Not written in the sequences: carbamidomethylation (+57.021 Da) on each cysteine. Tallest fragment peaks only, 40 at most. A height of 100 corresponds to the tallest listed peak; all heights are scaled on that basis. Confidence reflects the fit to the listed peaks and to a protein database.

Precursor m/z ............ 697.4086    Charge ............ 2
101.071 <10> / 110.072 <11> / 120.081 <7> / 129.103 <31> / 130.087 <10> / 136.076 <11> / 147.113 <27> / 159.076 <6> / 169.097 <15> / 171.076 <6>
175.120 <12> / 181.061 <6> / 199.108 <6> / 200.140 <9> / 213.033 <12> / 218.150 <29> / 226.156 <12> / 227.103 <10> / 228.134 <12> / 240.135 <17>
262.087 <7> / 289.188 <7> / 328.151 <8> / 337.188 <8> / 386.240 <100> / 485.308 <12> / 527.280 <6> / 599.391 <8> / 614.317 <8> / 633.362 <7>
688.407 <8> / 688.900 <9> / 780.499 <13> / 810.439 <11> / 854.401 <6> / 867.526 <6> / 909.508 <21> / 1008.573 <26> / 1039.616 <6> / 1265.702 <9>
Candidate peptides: {"KPETASPVVVPAAK": 0.99}
Share of listed intensity explained: 81%; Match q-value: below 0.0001; Protein match: Nuclear Pore complex Protein (npp-9, Q86G90); Location: 225-238; Protein's organism: Caenorhabditis elegans
Assignments:
  129.103 y1-H2O
  130.087 y1-NH3
  147.113 y1
  159.076 AS internal
  169.097 PA internal
  199.108 PE-CO internal
  200.140 y2-H2O
  218.150 y2
  226.156 b2
  227.103 PE internal
  240.135 PAA internal
  289.188 y3
  328.151 PET internal
  337.188 b3-H2O
  386.240 y4
  485.308 y5
  527.280 b5
  614.317 b6
  633.362 y13²⁺
  688.407 parent-H2O²⁺
  688.900 parent-NH3²⁺
  780.499 y8
  810.439 b8
  867.526 y9
  909.508 b9
  1008.573 b10
  1039.616 y11
  1265.702 y13

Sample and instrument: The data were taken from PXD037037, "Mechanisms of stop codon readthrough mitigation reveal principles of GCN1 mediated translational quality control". Organisms in this study: Caenorhabditis elegans and Homo sapiens. Enzyme: trypsin. Spectra were recorded on Q Exactive HF using HCD fragmentation.